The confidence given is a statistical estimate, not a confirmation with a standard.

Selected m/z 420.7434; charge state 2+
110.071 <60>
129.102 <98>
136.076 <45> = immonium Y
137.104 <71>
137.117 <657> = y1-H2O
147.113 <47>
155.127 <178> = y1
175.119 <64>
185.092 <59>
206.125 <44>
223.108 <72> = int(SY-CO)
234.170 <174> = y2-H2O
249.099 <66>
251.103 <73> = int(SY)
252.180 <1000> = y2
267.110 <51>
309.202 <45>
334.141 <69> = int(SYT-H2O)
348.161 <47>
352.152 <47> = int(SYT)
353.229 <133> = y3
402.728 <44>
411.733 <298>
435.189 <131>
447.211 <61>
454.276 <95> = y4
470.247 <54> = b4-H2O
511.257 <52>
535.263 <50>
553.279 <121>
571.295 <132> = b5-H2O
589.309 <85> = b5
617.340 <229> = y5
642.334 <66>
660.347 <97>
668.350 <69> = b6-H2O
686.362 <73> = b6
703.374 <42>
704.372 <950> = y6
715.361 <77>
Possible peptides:
#1 K(+8)SYTTPK(+8)	near certain, 99%
Mods: a heavy SILAC label on K1 and a heavy SILAC label on K7
Share of listed intensity explained: 71%
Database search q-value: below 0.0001
Order not shown by the fragments: none

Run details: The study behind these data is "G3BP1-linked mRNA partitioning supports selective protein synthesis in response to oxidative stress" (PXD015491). Biological source: Homo sapiens. Sample details: strain: PC-3; material: cells; extract: streptavidin pull-down of APEX-biotinylated proteins; silac mix: light empty-vector APEX control and heavy APEX-G3BP1. The proteins were cleaved with trypsin. Setup: Orbitrap Fusion Lumos, HCD.